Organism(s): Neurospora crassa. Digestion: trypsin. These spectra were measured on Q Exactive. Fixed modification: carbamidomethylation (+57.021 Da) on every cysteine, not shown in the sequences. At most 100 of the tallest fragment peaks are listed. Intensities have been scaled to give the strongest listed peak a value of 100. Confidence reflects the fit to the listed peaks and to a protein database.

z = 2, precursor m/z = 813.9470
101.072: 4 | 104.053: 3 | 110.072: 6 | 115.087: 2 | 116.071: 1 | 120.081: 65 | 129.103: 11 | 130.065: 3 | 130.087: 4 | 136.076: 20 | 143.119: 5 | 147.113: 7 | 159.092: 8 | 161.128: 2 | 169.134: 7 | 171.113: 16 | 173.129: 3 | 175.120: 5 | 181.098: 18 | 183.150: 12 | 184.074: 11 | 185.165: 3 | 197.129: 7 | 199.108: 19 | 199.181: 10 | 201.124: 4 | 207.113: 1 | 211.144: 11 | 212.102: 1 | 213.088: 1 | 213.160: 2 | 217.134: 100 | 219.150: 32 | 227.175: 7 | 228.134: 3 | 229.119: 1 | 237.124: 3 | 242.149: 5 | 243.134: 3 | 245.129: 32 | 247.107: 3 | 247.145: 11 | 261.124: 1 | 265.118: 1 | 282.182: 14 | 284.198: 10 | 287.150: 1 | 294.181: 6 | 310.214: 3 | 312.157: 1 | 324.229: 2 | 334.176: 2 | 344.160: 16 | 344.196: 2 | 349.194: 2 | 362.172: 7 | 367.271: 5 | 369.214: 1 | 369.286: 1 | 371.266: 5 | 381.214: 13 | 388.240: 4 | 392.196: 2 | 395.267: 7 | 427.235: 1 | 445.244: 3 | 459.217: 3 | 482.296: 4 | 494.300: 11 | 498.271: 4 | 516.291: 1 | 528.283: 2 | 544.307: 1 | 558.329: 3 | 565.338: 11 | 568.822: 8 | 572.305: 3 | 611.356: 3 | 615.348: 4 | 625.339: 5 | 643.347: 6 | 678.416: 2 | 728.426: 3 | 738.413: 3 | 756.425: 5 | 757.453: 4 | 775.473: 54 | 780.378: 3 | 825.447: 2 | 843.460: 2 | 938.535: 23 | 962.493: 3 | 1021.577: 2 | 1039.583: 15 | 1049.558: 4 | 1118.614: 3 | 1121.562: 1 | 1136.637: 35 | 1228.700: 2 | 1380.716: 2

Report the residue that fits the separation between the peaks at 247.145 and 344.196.
With a residue mass of 97.053, proline (P) matches the gap of 97.051.

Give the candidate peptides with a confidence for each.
{"FVPFPTYPLALSFK": "99%"}

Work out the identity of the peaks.
mz,ion
147.113,y1
294.181,y2
381.214,y3
494.300,y4
565.338,y5
678.416,y6
775.473,y7
388.240,y7++
938.535,y8
1039.583,y9
1136.637,y10
568.822,y10++
247.145,b2
344.196,b3
129.103,y1-H2O
130.087,y1-NH3
1021.577,y9-H2O
219.150,a2
169.134,int(VP-CO)
171.113,int(PT-CO)
173.129,int(LS-CO)
181.098,int(PT-H2O)
183.150,int(PL-CO)
197.129,int(VP)
199.108,int(PT)
201.124,int(LS)
211.144,int(PL)
217.134,int(PF-CO)
237.124,int(TY-CO)
245.129,int(PF)
247.107,int(TY-H2O)
261.124,int(YP)
265.118,int(TY)
282.182,int(PLA)
344.160,int(PTY-H2O)
362.172,int(PTY)
395.267,int(PLAL)
445.244,int(YPLA)
482.296,int(PLALS)
572.305,int(PTYPL)
643.347,int(PTYPLA)
120.081,immonium F
136.076,immonium Y

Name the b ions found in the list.
b2 and b3.

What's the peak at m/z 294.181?
m/z 294.181 corresponds to y2, i.e. the last 2 residues (FK), charge 1+.

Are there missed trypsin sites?
The peptide contains none.

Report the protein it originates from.
Peroxisomal dehydratase (NCU09138, Q7S2L1), residues 46 to 59.